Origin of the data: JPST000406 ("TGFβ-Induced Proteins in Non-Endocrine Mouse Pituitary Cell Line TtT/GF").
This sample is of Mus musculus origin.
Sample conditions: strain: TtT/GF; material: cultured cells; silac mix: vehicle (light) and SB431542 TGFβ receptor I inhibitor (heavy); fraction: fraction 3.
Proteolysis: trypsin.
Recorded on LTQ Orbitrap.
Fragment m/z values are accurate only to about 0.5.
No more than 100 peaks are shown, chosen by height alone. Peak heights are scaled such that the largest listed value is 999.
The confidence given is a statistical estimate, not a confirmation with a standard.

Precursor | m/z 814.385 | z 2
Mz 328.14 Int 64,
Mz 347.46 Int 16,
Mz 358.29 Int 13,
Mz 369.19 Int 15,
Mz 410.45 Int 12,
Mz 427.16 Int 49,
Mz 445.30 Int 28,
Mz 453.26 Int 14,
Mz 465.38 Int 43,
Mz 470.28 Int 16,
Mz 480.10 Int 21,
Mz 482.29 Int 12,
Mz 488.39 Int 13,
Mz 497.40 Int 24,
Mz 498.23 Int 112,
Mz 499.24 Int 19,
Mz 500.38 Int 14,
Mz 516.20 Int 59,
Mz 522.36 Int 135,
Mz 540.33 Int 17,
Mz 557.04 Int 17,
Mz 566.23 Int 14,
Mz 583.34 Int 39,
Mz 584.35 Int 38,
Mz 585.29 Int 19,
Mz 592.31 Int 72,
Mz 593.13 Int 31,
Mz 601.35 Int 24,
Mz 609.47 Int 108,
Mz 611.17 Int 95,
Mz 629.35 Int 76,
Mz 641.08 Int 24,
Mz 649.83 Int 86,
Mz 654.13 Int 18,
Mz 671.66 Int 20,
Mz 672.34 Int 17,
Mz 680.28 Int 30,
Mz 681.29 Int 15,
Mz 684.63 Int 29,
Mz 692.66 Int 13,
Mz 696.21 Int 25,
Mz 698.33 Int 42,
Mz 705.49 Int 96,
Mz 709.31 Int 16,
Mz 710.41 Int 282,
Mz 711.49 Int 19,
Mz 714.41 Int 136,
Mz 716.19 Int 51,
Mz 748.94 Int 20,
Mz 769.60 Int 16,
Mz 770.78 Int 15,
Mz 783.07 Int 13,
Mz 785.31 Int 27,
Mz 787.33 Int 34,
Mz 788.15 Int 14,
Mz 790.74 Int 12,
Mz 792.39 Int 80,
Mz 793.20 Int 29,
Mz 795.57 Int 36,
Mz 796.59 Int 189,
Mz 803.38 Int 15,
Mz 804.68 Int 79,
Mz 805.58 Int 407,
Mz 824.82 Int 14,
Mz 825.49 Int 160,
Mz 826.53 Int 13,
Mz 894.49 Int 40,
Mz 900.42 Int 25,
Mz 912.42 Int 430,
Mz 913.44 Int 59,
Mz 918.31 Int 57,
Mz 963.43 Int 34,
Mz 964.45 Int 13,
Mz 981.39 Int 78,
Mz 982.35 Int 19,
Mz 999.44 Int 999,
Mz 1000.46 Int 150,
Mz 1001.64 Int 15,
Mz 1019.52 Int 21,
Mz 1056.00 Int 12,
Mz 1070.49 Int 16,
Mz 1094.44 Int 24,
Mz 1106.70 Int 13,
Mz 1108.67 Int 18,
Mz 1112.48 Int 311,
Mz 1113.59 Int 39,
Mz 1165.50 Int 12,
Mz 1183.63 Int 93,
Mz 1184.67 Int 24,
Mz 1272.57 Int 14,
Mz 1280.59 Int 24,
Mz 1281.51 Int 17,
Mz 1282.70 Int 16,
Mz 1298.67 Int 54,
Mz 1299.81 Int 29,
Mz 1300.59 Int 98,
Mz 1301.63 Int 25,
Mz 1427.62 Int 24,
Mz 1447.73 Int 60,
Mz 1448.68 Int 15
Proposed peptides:
1. SLEDALSSDTSGHFR(+6) | almost certain, 99%
Modifications: a heavy SILAC label on R15
Elemental formula: C61[13C]6H104N20O27
Matched intensity: 78%
Cleavages seen: 13 of 14
Marked peaks: y2+ (328.14), b4-H2O+ (427.16), b4+ (445.30), y3+ (465.38), b5-H2O+ (498.23), b5-H2O+ iso1 (499.24), b5+ (516.20), y4+ (522.36), a6+ (601.35), y5+ (609.47), b6-H2O+ (611.17), b6+ (629.35), y12++ (649.83), b7-H2O+ (698.33), y13-H2O++ (705.49), y6+ (710.41), y6+ iso1 (711.49), y13++ (714.41), b7+ (716.19), b8-H2O+ (785.31), parent-H2O++ (805.58), y7+ (825.49), y7+ iso1 (826.53), y8-H2O+ (894.49), b9-H2O+ (900.42), y8+ (912.42), y8+ iso1 (913.44), b9+ (918.31), y9-H2O+ (981.39), y9-H2O+ iso1 (982.35), y9+ (999.44), y9+ iso1 (1000.46), b10+ (1019.52), y10-H2O+ (1094.44), y10+ (1112.48), y10+ iso1 (1113.59), y11+ (1183.63), y11+ iso1 (1184.67), y12-H2O+ (1280.59), y12-H2O+ iso1 (1281.51), y12+ (1298.67), y12+ iso1 (1299.81), b13+ (1300.59), b13+ iso1 (1301.63), y13+ (1427.62), b14+ (1447.73), b14+ iso1 (1448.68)